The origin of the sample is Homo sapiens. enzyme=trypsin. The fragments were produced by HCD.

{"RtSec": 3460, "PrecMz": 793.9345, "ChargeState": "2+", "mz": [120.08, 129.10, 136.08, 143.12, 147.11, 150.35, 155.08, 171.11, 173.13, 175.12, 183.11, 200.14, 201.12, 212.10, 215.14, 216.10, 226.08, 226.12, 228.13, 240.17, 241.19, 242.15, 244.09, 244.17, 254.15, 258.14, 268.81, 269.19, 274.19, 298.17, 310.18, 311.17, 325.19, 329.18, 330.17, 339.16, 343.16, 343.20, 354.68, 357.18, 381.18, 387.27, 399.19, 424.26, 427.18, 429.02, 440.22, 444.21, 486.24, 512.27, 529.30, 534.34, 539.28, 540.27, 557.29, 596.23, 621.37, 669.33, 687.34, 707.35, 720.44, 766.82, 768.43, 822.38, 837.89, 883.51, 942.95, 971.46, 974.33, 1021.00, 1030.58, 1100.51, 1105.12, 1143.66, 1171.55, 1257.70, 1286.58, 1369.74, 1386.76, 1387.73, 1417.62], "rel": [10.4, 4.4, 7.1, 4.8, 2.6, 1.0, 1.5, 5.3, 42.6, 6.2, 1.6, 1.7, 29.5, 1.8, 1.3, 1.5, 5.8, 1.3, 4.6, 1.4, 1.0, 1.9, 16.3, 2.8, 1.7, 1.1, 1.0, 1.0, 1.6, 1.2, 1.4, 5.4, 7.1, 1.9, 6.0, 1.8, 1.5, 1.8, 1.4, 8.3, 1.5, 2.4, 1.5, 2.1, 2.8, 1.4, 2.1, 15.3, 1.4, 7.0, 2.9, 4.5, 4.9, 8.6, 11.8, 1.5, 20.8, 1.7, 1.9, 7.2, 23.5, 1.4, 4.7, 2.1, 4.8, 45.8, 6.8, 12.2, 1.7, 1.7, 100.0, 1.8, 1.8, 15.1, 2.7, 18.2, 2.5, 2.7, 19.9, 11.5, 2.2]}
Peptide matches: {"TVENIFYVSFIVR": "99%"}
Elemental formula: C76H115N17O20
Bonds covered: 11 of 12
Protein: EP300-interacting inhibitor of differentiation 3 (EID3, Q8N140)
Location: 255-267
Species: Homo sapiens
Measured neutral mass: 1585.854 Da
Order not fixed by the main ion series: T1-V2
Interpreted peaks: 175.12 (y1), 274.19 (y2), 387.27 (y3), 534.34 (y4), 621.37 (y5), 720.44 (y6), 883.51 (y7), 1030.58 (y8), 1143.66 (y9), 1257.70 (y10), 1386.76 (y11), 201.12 (b2), 330.17 (b3), 444.21 (b4), 557.29 (b5), 183.11 (b2-H2O), 427.18 (b4-NH3), 539.28 (b5-H2O), 540.27 (b5-NH3), 687.34 (b6-NH3), 173.13 (a2), 529.30 (a5), 200.14 (internal-NI-CO), 216.10 (internal-EN-CO), 226.08 (internal-EN-H2O), 228.13 (internal-NI), 244.09 (internal-EN), 339.16 (internal-ENI-H2O), 343.16 (internal-VEN), 357.18 (internal-ENI), 120.08 (immonium F), 136.08 (immonium Y)